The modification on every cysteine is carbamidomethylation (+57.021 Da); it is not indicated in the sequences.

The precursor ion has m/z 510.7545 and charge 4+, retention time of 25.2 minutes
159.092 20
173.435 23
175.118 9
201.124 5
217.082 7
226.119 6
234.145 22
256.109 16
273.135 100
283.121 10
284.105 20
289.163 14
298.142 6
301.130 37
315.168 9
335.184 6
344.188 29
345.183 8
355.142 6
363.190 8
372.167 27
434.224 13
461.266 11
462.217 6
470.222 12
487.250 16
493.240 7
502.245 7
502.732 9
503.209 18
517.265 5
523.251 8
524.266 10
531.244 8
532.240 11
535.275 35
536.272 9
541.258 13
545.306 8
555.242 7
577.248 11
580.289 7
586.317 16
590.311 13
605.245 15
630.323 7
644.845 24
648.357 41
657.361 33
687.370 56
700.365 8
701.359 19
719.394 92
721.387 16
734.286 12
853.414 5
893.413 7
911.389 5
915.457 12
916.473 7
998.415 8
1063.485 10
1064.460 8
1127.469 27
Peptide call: M[+15.9949]SIDRYESELLPEDKAK [90%]
Elemental formula: C87H142N22O32S | Intensity explained: 16% | Bond coverage: 6 of 16 | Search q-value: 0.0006 | From protein: Heavy metal translocating P-type ATPase (HMPREF0397_1123, D5RD38) | Measured neutral mass: 2038.989 Da | Residues the ladder does not order: M1-E7, D14-K17
Explained peaks: 201.124 y(2)-NH3; 335.184 y(6)-H2O++; 344.188 y(6)++; 461.266 y(4); 555.242 b(9)-H2O++; 590.311 y(5); 687.370 y(6); 911.389 b(7); 998.415 b(8); 1127.469 b(9)

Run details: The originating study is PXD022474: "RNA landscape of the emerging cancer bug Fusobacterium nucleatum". Taxonomy: Fusobacterium nucleatum subsp. nucleatum ATCC 23726. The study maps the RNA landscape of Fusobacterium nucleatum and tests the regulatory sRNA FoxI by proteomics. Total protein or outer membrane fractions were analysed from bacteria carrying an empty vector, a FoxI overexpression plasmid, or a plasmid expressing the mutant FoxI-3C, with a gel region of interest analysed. Experimental condition: strain: ATCC 23726. Enzyme used for proteolysis: trypsin. Instrument used: Orbitrap Fusion. Fragmentation used: HCD.